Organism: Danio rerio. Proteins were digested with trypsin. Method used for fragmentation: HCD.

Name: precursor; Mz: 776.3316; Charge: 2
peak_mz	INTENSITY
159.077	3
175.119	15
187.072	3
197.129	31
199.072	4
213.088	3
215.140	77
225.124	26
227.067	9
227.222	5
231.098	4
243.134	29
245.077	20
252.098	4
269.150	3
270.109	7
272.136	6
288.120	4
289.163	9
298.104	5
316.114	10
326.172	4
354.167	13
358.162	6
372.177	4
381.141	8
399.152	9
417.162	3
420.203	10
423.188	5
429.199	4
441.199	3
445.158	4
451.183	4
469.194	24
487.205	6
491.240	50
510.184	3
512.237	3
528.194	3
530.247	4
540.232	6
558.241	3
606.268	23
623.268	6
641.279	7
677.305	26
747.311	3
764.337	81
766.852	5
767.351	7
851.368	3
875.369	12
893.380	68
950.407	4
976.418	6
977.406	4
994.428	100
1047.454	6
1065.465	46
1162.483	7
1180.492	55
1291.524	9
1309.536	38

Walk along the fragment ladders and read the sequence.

The precursor at m/z 776.3316, charge 2+, has a neutral mass of 1550.649 Da.

Reading from the C-terminal end, the y series starts at water plus a proton (19.018):
y1 175.119: +156.101 = R
y2 289.163: +114.044 = N
y3 420.203: +131.040 = M
y4 491.240: +71.037 = A
y5 606.268: +115.028 = D
y6 677.305: +71.037 = A
y7 764.337: +87.032 = S
y8 893.380: +129.043 = E
y9 994.428: +101.048 = T
y10 1065.465: +71.037 = A
y11 1180.492: +115.027 = D
y12 1309.536: +129.044 = E
Delta mass, final y ion to intact peptide (MH+): 242.12 = a gap that fits E + L/I, or K + N, or N + Q (order open)

With a proton (1.007) as the starting point, the b ladder from the N-terminus reads:
b2 243.134: +242.127 = a gap that fits E + L/I, or K + N (order open)
b3 372.177: +129.043 = E
b4 487.205: +115.028 = D
b5 558.241: +71.036 = A
b? 875.369: +317.128 = a gap that fits M + W (order open)

What the steps support is [242.127]EDATESADAMNR; they leave the rest open.

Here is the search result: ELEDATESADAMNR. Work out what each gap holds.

242.127 Da is EL, whose residues add up to 242.127.
The whole peptide comes to 1550.652 Da, against 1550.649 measured.

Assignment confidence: 99%
Assignments:
y1+ 175.119
y2+ 289.163
y3+ 420.203
y4+ 491.240
y5+ 606.268
y6+ 677.305
y7+ 764.337
y8+ 893.380
y9+ 994.428
y10+ 1065.465
y11+ 1180.492
y12+ 1309.536
b2+ 243.134
b3+ 372.177
b4+ 487.205
b5+ 558.241
b8+ 875.369
y2-NH3+ 272.136
y7-NH3+ 747.311
y9-H2O+ 976.418
y9-NH3+ 977.406
y10-H2O+ 1047.454
y11-H2O+ 1162.483
y12-H2O+ 1291.524
b2-H2O+ 225.124
b3-H2O+ 354.167
b4-H2O+ 469.194
b5-H2O+ 540.232
b6-H2O+ 641.279
a2+ 215.140
a5+ 530.247
internal SA 159.077
internal DA 187.072
internal TE-H2O 213.088
internal ED-H2O 227.067
internal TE 231.098
internal ED 245.077
internal DAT-H2O 270.109
internal DAT 288.120
internal EDA-H2O 298.104
internal EDA 316.114
internal LED 358.162
internal EDAT 417.162
internal LEDA 429.199